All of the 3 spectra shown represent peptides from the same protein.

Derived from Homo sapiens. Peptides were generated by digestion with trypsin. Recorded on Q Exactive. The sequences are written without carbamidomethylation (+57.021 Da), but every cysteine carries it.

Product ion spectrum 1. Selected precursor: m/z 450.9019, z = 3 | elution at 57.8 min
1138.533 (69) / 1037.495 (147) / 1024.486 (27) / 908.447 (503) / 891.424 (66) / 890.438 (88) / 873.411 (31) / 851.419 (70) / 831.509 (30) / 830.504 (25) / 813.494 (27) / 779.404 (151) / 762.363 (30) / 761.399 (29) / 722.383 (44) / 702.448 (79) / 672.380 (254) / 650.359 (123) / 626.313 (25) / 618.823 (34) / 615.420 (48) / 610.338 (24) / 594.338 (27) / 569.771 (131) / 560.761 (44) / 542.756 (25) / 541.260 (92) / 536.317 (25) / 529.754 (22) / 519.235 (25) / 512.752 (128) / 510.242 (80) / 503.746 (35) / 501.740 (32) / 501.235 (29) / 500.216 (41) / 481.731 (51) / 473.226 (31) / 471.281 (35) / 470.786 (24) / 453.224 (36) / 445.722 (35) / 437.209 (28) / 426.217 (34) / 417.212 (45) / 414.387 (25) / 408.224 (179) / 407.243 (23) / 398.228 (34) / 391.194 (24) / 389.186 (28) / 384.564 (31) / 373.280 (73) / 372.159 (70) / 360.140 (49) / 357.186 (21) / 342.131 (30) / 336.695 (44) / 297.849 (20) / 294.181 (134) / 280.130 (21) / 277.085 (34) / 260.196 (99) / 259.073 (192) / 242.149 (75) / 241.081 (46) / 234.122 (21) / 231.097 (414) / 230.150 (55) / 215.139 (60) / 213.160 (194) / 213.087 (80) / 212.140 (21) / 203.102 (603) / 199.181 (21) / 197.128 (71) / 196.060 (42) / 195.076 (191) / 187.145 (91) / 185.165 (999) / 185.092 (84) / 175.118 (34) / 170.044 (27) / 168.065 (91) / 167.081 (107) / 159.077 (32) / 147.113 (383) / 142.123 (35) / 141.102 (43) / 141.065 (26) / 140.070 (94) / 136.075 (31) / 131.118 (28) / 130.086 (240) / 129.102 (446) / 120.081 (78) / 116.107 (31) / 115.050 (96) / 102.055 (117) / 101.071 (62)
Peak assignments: 147.113 = y1+ | 294.181 = y2+ | 408.224 = y3+ | 650.359 = y4+ | 779.404 = y5+ | 908.447 = y6+ | 1037.495 = y7+ | 1138.533 = y8+ | 569.771 = y8++ | 626.313 = y9++ | 213.160 = b2+ | 129.102 = y1-H2O+ | 130.086 = y1-NH3+ | 391.194 = y3-NH3+ | 761.399 = y5-H2O+ | 890.438 = y6-H2O+ | 891.424 = y6-NH3+ | 445.722 = y6-H2O++ | 510.242 = y7-H2O++ | 560.761 = y8-H2O++ | 185.165 = a2+ | 187.145 = internal IT-CO | 197.128 = internal IT-H2O | 203.102 = internal TE-CO | 213.087 = internal TE-H2O | 215.139 = internal IT | 231.097 = internal TE | 342.131 = internal TEE-H2O | 357.186 = internal K[GG]N | 360.140 = internal TEE | 473.226 = internal ITEE | 102.055 = imm E | 120.081 = imm F
Top candidate: VITEEEK[GG]NFK [0.99]

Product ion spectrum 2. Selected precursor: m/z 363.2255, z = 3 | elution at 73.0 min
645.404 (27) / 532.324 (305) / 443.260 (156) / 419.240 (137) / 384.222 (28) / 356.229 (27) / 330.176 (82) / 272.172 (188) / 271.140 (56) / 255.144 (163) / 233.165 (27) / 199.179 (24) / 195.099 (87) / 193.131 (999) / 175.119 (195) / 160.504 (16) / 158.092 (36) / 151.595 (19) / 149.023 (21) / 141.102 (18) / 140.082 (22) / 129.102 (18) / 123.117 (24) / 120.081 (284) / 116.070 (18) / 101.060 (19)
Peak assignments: 175.119 = y1+ | 272.172 = y2+ | 419.240 = y3+ | 532.324 = y4+ | 645.404 = y5+ | 330.176 = b2+ | 443.260 = b3+ | 158.092 = y1-NH3+ | 255.144 = y2-NH3+ | 356.229 = internal K[GG]L | 120.081 = imm F
Top candidate: SK[GG]LILFPR [0.99]

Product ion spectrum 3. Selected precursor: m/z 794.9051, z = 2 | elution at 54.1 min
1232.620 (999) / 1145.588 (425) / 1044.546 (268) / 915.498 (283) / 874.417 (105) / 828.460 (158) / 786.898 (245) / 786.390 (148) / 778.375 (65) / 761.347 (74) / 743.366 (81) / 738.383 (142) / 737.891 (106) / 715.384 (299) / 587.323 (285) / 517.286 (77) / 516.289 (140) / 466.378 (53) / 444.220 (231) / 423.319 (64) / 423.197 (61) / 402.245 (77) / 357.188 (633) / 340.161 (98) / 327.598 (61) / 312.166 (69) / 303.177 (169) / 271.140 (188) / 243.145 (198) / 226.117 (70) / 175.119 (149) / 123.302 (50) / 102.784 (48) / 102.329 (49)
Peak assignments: 175.119 = y1+ | 303.177 = y2+ | 402.245 = y3+ | 516.289 = y4+ | 587.323 = y5+ | 715.384 = y6+ | 828.460 = y7+ | 915.498 = y8+ | 1044.546 = y9+ | 1145.588 = y10+ | 1232.620 = y11+ | 737.891 = y12++ | 357.188 = b2+ | 444.220 = b3+ | 761.347 = b6+ | 874.417 = b7+ | 340.161 = b2-NH3+ | 786.390 = p-NH3++ | 786.898 = p-NH3++ M+1
Top candidate: NK[GG]STESLQANVQR [0.99]

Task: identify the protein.
Large ribosomal subunit protein eL13 (RPL13, P26373).

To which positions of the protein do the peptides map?
NKSTESLQANVQR (104-116), SKLILFPR (122-129), VITEEEKNFK (168-177).

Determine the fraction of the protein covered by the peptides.
15% of the sequence (31 out of 211 residues).